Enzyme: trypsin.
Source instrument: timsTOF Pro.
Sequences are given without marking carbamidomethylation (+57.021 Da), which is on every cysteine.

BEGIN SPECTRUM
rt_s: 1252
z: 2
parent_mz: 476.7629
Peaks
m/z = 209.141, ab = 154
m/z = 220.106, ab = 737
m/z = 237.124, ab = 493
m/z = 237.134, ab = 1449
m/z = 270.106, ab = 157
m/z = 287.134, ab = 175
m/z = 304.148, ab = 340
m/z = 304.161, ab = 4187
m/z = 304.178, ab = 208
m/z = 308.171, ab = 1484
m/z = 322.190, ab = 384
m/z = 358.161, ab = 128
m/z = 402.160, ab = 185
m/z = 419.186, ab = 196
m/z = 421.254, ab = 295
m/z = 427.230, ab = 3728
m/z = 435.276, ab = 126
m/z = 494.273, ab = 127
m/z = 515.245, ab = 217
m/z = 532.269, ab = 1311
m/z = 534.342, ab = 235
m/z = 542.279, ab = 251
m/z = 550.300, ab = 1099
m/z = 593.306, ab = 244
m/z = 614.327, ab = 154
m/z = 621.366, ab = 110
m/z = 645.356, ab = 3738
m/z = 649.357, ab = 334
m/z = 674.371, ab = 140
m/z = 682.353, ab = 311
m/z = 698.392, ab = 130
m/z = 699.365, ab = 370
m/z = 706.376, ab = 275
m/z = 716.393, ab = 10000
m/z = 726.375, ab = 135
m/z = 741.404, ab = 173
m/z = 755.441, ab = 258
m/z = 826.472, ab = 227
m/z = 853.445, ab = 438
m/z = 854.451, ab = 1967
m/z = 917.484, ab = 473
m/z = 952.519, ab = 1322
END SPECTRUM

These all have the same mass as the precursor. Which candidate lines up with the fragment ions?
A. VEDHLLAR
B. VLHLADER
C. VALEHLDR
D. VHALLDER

Choice D (VHALLDER). Series b and y, matched ions: 2 for A, 6 for B, 3 for C and 12 for D.

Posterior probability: 99%
Peak identities:
mz,ion
209.141,a2
237.134,b2
287.134,y2-NH3
304.161,y2
308.171,b3
358.161,LDE internal
402.160,y3-NH3
419.186,y3
421.254,b4
427.230,y7++
515.245,y4-NH3
532.269,y4
534.342,b5
621.366,a6
645.356,y5
649.357,b6
698.392,y6-H2O
699.365,y6-NH3
716.393,y6
853.445,y7
952.519,p